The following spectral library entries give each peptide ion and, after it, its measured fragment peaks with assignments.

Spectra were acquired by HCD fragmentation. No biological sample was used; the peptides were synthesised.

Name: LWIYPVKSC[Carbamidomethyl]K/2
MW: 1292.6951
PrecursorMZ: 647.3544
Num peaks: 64
129.102 5 y1-H2O+
130.086 2 y1-NH3+
132.081 2
133.043 2 immonium C(cam)
141.102 15
147.113 5 y1+
159.091 2 immonium W
187.086 6
199.118 2
242.092 4
249.160 3 internal IY-CO
272.176 30 a2+
275.171 6
277.154 3 internal IY
296.196 3
300.170 100 b2+
307.143 10 y2+
325.222 2 internal PVK
359.699 4 y6++
373.165 2
394.175 6 y3+
403.139 2
404.161 3
406.175 2
413.254 41 b3+
421.186 8
441.228 5 y7++
444.202 2
461.250 1
463.196 1
463.234 3 internal WIY
497.773 19 y8++
516.222 1
520.253 2
522.268 4 y4+
548.322 5 a4+
556.272 10
576.318 7 b4+
582.301 2 y9-NH3++
590.813 25 y9++
601.810 4
618.814 2
621.339 3 y5+
625.834 2
627.310 2
629.250 1
629.317 2
630.304 2
638.305 2
638.352 3 prec-H2O++
638.802 12
700.385 3 y6-H2O+
718.391 80 y6+
738.361 8
774.379 6
845.445 3
853.390 2
863.445 2 y7-H2O+
873.447 11
881.454 64 y7+
976.533 2 y8-H2O+
987.484 9
994.538 65 y8+
1147.521 2
Reliability: secure, 99%